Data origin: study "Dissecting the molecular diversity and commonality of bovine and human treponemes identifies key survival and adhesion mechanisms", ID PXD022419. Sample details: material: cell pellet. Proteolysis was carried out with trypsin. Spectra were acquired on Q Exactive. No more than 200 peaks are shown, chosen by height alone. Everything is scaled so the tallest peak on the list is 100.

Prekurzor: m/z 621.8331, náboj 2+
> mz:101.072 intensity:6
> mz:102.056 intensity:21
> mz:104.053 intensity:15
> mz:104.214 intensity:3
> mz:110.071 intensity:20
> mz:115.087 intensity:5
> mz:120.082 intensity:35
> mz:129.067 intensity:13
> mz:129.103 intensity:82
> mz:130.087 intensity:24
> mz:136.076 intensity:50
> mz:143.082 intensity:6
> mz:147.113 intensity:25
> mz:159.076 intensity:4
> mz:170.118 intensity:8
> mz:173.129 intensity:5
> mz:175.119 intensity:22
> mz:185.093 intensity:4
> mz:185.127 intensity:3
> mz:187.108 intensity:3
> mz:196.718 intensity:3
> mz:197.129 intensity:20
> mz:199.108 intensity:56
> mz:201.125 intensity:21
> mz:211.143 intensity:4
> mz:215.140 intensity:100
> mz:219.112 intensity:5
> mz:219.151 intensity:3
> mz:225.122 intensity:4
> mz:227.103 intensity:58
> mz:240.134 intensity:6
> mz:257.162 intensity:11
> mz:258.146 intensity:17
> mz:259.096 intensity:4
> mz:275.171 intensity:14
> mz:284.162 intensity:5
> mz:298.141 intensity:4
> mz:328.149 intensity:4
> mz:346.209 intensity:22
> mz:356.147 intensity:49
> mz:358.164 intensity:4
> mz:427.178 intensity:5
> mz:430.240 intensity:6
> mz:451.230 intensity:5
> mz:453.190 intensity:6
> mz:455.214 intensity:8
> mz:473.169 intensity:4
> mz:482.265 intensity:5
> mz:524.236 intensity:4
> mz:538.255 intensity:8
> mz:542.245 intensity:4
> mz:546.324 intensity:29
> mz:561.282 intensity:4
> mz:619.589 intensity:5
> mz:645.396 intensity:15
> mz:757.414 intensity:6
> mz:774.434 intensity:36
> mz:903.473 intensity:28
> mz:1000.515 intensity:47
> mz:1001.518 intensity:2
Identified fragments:
101.072 imm. Q
102.056 a1
129.103 y1-H2O
130.087 y1-NH3
147.113 y1
215.140 a2
225.122 b2-H2O
257.162 y2-H2O
258.146 y2-NH3
275.171 y2
346.209 y3
356.147 int PEE
358.164 int EEV
455.214 int PEEV
542.245 int PEEVS
546.324 y5
645.396 y6
757.414 y7-NH3
774.434 y7
903.473 y8
Rank 1: EIPEEVSLAQK [0.99]
PTMs: none
Error: +1.1 ppm
Explained intensity: 51%
Bond coverage: 7 of 10
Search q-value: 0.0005
From protein: Nuclease SbcCD subunit C (sbcC, A0AAE6M7S3)
Protein positions: 105-115
Precursor neutral mass: 1241.652 Da